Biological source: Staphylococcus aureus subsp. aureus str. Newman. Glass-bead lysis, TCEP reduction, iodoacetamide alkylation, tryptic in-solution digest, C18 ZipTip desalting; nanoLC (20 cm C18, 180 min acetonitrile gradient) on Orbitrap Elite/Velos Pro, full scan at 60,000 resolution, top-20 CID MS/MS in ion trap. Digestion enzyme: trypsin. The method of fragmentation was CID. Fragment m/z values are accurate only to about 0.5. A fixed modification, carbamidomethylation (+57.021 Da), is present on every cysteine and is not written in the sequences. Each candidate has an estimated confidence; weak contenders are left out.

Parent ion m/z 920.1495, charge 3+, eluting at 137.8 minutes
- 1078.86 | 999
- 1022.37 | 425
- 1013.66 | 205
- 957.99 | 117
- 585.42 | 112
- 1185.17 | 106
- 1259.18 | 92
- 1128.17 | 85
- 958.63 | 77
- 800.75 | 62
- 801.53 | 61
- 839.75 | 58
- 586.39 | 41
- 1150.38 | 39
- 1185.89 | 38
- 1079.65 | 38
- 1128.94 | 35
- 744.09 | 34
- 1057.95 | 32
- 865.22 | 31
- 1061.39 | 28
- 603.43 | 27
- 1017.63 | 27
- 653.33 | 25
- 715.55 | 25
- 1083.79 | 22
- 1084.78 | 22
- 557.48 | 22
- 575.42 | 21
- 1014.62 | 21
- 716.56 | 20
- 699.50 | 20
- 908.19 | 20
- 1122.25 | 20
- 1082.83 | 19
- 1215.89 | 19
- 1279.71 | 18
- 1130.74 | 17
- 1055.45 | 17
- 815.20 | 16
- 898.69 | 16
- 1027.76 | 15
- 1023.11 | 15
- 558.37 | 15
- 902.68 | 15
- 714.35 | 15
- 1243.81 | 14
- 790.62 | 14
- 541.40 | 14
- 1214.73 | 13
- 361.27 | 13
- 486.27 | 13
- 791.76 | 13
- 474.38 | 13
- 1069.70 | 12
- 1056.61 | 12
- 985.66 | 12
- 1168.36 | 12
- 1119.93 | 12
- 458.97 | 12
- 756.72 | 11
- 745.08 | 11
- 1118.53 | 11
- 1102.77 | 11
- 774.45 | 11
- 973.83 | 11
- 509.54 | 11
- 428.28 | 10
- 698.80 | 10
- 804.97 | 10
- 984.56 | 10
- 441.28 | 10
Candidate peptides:
1. ELFNVIQADEIGADIITCPADVVKK - 0.99
PTMs: only the fixed ones; Matched intensity: 61%; Backbone bonds with an ion: 11 of 24
What each peak is:
- 1078.86: y20 2+
- 1022.37: y19 2+
- 957.99: y18 2+
- 585.42: b5-H2O
- 1185.17: y22 2+
- 1128.17: y21 2+
- 800.75: y15 2+
- 839.75: y23 3+
- 586.39: b5-H2O isotope
- 744.09: y14 2+
- 865.22: y16 2+
- 603.43: b5
- 1017.63: y9
- 715.55: y13 2+